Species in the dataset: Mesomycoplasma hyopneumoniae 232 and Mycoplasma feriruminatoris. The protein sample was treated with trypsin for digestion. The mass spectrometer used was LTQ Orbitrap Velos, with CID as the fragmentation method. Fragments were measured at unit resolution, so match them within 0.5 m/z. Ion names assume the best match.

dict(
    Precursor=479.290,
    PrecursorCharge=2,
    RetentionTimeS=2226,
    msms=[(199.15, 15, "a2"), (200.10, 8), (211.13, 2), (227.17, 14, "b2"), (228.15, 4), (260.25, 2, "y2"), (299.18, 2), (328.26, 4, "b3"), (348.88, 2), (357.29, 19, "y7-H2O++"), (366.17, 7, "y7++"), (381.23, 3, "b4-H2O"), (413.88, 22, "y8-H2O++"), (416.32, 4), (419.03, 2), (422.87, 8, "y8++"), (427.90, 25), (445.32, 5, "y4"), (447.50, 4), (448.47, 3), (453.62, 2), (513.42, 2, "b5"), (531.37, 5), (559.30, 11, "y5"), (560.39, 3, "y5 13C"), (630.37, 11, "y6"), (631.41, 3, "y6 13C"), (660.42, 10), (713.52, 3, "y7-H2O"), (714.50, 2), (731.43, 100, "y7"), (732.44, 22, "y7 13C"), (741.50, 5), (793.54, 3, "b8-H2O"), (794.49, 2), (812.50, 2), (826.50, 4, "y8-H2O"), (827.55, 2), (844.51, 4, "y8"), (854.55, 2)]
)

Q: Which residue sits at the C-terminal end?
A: Lysine (K).

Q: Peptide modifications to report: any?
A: No modifications to list.

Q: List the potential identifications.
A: ILTANGQIK
Estimated confidence: very strong, 99%

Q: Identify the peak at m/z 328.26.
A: That's b3 at m/z 328.26, in other words the first 3 residues (ILT), charge 1+.

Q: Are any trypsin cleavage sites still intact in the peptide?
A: None.